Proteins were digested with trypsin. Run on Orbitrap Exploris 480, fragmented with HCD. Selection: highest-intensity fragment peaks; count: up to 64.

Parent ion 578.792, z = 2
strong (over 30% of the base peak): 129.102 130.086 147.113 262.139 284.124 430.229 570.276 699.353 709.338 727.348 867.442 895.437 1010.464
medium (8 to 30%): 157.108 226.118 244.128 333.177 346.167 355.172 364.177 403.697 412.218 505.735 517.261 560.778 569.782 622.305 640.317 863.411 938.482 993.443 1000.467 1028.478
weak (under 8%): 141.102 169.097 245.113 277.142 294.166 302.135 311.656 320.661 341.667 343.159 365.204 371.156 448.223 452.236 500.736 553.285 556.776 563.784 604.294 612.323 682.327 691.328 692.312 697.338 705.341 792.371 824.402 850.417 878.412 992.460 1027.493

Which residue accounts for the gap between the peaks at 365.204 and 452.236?
Observed 87.032, residue mass 87.032, matched to serine (S).

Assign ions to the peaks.
727.348 → b7
1010.464 → b10
262.139 → y2
147.113 → y1
430.229 → y4
895.437 → b9
129.102 → y1-H2O
867.442 → a9
709.338 → b7-H2O
284.124 → int(PAD)
699.353 → a7
130.086 → y1-NH3
570.276 → parent-NH3 2+
355.172 → b7-H2O 2+
569.782 → parent-H2O 2+
1000.467 → y10
640.317 → b6
244.128 → y2-H2O
403.697 → b8-H2O 2+
333.177 → y3
517.261 → y5
505.735 → b10 2+
412.218 → y4-H2O
622.305 → b6-H2O
364.177 → b7 2+
993.443 → b10-NH3
863.411 → y9
553.285 → b5
245.113 → y2-NH3
365.204 → b3
169.097 → int(PA)
294.166 → b2
612.323 → a6
792.371 → y8
448.223 → b9 2+
500.736 → y10 2+
371.156 → int(SPAD)
604.294 → y6
141.102 → int(PA-CO)
452.236 → b4
311.656 → b6-H2O 2+
878.412 → b9-NH3
320.661 → b6 2+
992.460 → b10-H2O
705.341 → y7
824.402 → b8
343.159 → int(SSPA)

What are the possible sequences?
RHASTSSPADK 90%